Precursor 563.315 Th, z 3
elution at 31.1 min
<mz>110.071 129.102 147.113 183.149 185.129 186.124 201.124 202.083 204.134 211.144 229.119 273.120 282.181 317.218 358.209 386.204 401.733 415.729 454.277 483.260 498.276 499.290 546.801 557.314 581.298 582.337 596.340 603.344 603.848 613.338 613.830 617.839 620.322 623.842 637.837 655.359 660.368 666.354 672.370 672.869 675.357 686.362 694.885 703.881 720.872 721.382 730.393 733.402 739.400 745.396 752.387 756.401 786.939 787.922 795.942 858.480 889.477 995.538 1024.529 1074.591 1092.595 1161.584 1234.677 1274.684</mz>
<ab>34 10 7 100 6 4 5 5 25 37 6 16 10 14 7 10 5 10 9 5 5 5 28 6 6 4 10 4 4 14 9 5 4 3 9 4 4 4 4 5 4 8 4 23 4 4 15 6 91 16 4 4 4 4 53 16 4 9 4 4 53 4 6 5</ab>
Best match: PLASNLPHLYQHLGK
P(correct): 0.99
Modified residues: none; Molecular formula: C78H122N22O20; Calculated monoisotopic mass: 1686.9206 Da; Explained intensity: 81%; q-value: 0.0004; Measured neutral mass: 1686.923 Da; Residues the ladder does not order: none
Ions assigned: immonium H 110.071 | y1-H2O+ 129.102 | y1+ 147.113 | a2+ 183.149 | LA internal 185.129 | y2-H2O+ 186.124 | SN internal 202.083 | y2+ 204.134 | b2+ 211.144 | ASN internal 273.120 | b3+ 282.181 | y3+ 317.218 | LASN internal 386.204 | b8++ 415.729 | y4+ 454.277 | b5+ 483.260 | y8++ 498.276 | y9++ 546.801 | precursor-H2O+++ 557.314 | y5+ 582.337 | b6+ 596.340 | y10++ 603.344 | y10++ isotope 603.848 | y11++ 660.368 | b12++ 686.362 | y12++ 703.881 | y13-H2O++ 730.393 | y13++ 739.400 | y6+ 745.396 | y14-H2O++ 786.939 | y14++ 795.942 | y7+ 858.480 | y8+ 995.538 | y9+ 1092.595

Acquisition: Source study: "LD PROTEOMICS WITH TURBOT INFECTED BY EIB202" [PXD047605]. Sample from Scophthalmus maximus. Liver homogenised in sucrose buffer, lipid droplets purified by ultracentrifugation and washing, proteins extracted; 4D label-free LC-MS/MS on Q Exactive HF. Conditions of this sample: material: liver lipid droplets; time: 48 hours post-injection; treatment: PBS injection (control). Peptides were generated by digestion with trypsin. Spectra were recorded on Q Exactive HF using HCD fragmentation.